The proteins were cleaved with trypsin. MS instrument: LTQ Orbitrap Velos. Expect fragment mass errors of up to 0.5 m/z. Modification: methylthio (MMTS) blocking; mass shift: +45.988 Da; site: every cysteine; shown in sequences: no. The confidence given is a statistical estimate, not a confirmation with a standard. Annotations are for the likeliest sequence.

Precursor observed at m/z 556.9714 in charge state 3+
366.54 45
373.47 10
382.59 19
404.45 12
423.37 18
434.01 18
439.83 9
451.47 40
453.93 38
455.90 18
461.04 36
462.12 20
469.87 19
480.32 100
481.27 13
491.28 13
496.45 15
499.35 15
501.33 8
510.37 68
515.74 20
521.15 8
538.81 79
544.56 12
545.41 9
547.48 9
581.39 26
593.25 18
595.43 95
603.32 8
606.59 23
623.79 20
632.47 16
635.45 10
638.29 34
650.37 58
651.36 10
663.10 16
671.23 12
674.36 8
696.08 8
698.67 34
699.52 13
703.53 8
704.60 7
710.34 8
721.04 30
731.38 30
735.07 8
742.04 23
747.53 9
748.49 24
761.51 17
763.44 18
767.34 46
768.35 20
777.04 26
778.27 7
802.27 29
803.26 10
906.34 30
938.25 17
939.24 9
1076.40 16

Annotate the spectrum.
- 423.37: y3
- 593.25: y5
- 650.37: y6
- 763.44: y7
- 663.10: y12²⁺
- 735.07: y14²⁺
- 710.34: b7
- 404.45: b8²⁺
- 906.34: b9
- 453.93: b9²⁺
- 510.37: b10²⁺
- 538.81: b11²⁺
- 595.43: b12²⁺
- 623.79: b13²⁺
- 674.36: b14²⁺
- 501.33: b10-H2O²⁺
- 480.32: y4 or y9²⁺
- 651.36: y6+i

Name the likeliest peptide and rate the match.
LSSGHDIPVIGLGTFR
Match probability: 99%
Lower-ranked matches: none found